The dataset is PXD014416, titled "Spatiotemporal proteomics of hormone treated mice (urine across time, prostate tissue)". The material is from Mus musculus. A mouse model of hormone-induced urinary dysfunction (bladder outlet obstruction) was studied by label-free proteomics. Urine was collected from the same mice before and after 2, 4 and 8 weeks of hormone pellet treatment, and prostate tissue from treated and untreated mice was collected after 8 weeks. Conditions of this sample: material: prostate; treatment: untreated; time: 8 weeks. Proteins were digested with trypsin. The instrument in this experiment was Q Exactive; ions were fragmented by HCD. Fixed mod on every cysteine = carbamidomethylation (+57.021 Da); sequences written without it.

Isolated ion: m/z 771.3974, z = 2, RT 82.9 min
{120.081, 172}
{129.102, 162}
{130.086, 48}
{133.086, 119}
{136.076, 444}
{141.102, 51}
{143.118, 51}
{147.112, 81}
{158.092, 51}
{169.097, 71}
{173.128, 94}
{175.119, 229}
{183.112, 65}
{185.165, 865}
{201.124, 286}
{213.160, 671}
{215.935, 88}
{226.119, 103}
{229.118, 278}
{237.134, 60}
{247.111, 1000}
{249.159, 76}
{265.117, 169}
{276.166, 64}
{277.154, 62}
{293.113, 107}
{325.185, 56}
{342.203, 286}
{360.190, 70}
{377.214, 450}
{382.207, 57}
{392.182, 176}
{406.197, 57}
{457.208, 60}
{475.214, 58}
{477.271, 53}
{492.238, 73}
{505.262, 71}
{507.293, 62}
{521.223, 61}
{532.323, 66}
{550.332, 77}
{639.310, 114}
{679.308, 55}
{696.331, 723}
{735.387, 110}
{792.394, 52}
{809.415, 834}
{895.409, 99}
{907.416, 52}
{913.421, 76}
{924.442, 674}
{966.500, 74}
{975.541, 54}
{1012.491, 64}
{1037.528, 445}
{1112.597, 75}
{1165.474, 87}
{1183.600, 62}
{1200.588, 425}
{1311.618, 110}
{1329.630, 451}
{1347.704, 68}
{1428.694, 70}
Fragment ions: {"y1": 175.119, "y2": 276.166, "y3": 377.214, "y4": 492.238, "y5": 639.310, "y6": 696.331, "y7": 809.415, "y8": 924.442, "y9": 1037.528, "y10": 1200.588, "y11": 1329.630, "y12": 1428.694, "b2": 213.160, "b3": 342.203, "b4": 505.262, "y1-NH3": 158.092, "y3-NH3": 360.190, "y4-NH3": 475.214, "y6-NH3": 679.308, "y7-NH3": 792.394, "y8-NH3": 907.416, "y11-H2O": 1311.618, "a2": 185.165, "a4": 477.271, "internal VE-CO": 201.124, "internal VE": 229.118, "internal YL-CO": 249.159, "internal EY-CO": 265.117, "internal YL": 277.154, "internal EY": 293.113, "internal VEY": 392.182, "internal EYL": 406.197, "internal EYLD": 521.223, "imm(F)": 120.081, "imm(Y)": 136.076}
Sequence: IVEYLDIGFDTTR (very strong, 99%)
Modifications: none
Monoisotopic mass: 1540.7773 Da
Precursor mass error: +1.9 ppm
Explained intensity: 74%
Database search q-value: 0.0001
Source protein: Collagen alpha-3(VI) chain (Col6a3, E9PWQ3)
Residues: 1255-1267
Species: Mus musculus
Observed mass: 1540.780 Da
Stretches of unproven order: none